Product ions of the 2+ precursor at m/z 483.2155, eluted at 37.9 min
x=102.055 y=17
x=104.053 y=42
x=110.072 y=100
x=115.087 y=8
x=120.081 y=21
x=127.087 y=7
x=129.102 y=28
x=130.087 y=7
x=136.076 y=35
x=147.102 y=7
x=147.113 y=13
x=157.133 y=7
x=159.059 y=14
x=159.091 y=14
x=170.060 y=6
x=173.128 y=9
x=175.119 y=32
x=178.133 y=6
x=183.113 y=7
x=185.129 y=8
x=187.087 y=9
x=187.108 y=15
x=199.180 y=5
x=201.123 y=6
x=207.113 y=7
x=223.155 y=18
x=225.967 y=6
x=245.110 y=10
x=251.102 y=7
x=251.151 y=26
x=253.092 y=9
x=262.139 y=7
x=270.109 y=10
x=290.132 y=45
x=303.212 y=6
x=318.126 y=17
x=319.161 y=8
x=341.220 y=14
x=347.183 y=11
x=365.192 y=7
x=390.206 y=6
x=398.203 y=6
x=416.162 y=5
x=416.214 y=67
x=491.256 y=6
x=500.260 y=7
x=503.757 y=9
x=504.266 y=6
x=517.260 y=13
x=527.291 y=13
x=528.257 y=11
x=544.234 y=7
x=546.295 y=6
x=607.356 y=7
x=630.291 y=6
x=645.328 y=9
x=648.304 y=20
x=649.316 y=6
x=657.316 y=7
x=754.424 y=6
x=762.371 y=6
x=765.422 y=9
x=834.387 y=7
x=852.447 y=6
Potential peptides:
* MWMTPGDK: 99%
Modifications: none
Molecular formula: C42H64N10O12S2
Calculated monoisotopic mass: 964.4147 Da
Explained intensity: 36%
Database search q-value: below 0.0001
Neutral mass: 964.416 Da
Identified fragments: 104.053: imm(M) | 129.102: y1-H2O | 130.087: y1-NH3 | 147.113: y1 | 159.091: imm(W) | 245.110: y2-NH3 | 262.139: y2 | 270.109: int. PGD | 290.132: a2 | 318.126: b2 | 319.161: y3 | 398.203: y4-H2O | 416.214: y4 | 517.260: y5 | 630.291: y6-H2O | 648.304: y6 | 834.387: y7
Probable second peptide in the scan: HLNYLLHDYSEENKR, charge 4, m/z 483.49; its peaks: 175.119: y1 | 251.151: b2 | 303.212: y2 | 365.192: b3 | 528.257: b4 | 546.295: y4 | 754.424: b6 | 762.371: y6

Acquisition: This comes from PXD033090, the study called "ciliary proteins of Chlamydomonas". Source species: Chlamydomonas reinhardtii. Conditions of this sample: strain: 21gr (CC-1690, mt+); genotype: wild type; material: cilia. The sample was digested using trypsin. Instrument = Q Exactive HF; fragmentation = HCD.